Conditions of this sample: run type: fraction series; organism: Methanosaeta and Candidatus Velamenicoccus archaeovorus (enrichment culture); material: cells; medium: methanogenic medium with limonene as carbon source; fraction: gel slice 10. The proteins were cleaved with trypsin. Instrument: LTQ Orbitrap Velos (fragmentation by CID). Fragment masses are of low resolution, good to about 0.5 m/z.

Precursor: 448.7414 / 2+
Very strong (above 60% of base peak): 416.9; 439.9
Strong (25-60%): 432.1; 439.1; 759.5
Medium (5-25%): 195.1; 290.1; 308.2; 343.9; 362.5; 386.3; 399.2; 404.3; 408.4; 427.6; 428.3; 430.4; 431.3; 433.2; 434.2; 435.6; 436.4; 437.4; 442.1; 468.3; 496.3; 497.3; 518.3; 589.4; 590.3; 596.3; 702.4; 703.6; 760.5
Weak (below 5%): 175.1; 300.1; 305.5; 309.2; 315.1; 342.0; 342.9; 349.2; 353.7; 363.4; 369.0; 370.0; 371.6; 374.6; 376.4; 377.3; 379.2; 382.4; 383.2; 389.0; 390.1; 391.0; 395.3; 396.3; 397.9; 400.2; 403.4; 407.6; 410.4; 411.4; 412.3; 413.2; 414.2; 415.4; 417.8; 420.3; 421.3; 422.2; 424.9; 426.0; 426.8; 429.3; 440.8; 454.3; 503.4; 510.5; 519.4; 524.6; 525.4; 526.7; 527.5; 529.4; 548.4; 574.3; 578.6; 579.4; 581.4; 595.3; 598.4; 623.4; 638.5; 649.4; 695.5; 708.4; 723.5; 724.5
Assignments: 439.9 (precursor-H2O++) | 759.5 (y7) | 589.4 (y5) | 702.4 (y6) | 195.1 (b2) | 308.2 (b3) | 518.3 (y4) | 404.3 (y3-NH3) | 760.5 (y7 M+1) | 703.6 (y6 M+1) | 590.3 (y5 M+1) | 379.2 (b4) | 175.1 (y1) | 421.3 (y3) | 519.4 (y4 M+1)
Call: HGIAPM[+15.9949]VR (99%)
Elemental formula: C38H65N13O10S
Calculated mass: 895.4698 Da
Mass error: -1.7 ppm
Explained intensity: 27%
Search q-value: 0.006
Observed mass: 895.468 Da
Order not shown by the fragments: M6-V7